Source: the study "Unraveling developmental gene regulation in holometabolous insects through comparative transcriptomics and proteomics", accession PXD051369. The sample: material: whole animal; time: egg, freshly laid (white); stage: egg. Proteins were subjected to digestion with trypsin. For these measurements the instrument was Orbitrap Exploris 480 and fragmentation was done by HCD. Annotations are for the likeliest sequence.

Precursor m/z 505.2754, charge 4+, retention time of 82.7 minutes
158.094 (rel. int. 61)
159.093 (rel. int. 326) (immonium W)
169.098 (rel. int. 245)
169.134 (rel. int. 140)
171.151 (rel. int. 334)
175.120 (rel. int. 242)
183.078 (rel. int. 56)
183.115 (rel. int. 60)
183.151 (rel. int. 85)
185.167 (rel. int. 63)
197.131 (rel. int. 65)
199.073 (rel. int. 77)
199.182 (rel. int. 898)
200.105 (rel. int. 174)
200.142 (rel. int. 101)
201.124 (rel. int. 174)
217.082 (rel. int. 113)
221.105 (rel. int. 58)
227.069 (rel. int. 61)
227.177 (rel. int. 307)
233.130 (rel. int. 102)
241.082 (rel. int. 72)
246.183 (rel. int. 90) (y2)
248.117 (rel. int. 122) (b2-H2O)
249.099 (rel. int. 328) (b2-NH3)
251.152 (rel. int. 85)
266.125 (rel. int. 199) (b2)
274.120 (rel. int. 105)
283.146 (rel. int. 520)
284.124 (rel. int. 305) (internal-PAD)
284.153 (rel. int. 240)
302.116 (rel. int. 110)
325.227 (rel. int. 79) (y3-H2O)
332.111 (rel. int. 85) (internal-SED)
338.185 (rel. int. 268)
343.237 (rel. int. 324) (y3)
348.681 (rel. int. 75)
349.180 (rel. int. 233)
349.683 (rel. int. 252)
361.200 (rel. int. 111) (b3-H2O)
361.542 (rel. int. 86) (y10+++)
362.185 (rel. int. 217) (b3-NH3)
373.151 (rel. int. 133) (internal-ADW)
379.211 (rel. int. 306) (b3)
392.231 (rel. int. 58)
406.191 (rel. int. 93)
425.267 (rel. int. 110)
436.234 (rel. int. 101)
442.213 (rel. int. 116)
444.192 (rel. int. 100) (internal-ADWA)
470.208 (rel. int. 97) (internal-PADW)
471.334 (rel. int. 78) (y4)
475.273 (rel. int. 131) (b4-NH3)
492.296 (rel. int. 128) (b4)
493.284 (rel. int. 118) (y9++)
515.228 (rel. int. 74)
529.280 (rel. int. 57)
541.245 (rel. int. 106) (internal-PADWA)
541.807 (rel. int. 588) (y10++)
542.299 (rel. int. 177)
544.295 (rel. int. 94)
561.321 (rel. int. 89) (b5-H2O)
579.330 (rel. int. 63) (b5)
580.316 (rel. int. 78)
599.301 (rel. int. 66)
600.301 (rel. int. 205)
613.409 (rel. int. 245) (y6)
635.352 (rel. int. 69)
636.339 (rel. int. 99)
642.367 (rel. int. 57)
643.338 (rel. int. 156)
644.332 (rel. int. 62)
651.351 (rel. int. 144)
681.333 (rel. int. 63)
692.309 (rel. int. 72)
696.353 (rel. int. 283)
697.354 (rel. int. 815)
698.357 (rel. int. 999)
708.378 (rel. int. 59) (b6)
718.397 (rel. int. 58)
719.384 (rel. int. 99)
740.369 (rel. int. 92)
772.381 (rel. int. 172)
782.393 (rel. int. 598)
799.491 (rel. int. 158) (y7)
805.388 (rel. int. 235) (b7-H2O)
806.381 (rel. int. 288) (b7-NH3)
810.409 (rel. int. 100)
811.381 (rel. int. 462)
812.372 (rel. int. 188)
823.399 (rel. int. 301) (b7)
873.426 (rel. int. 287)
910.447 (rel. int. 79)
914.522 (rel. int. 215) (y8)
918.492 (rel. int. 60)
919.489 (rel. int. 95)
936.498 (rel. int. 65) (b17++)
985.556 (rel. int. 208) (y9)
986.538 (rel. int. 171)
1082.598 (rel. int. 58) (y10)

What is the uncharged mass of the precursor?
Mass (neutral) 2017.072 Da, computed as (m/z − 1.00728) × 4.

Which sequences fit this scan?
QHLLSEDLPADWAAKPVK 99%

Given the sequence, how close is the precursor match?
Compared with the calculated m/z (505.2731), the error amounts to +4.6 ppm.